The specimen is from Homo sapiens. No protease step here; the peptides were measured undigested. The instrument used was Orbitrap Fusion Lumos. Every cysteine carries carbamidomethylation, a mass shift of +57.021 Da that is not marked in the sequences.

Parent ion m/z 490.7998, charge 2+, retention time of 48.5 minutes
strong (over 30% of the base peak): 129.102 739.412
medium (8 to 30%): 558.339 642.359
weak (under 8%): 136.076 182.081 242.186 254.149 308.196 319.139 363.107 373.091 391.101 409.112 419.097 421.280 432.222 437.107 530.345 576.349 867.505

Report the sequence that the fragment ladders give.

The precursor has m/z 490.7998 and charge 2+, which gives a neutral mass of 979.585 Da.

y series, C-terminal residue first, counted from water plus a proton (19.018):
y1 182.081: +163.063 = Y
y2 319.139: +137.058 = H
y3 432.222: +113.083 = L/I
y5 642.359: +210.137 = possibly L/I + P
y6 739.412: +97.053 = P
y7 867.505: +128.093 = K
Last y -> MH+ (whole peptide): 113.09 = L/I

Partial sequence: LKP[gap 210.137]LHY. Mass does not tell L from I, so L stands for either.

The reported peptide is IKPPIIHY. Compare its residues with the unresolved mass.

210.137: PI, 210.137 by calculation
Whole peptide: calculated 979.585 Da, measured 979.585.

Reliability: 99%
Identified fragments: 136.076 (immonium Y), 182.081 (y1+), 242.186 (b2+), 308.196 (PPI internal), 319.139 (y2+), 421.280 (PPII internal), 432.222 (y3+), 558.339 (PPIIH internal), 642.359 (y5+), 739.412 (y6+), 867.505 (y7+)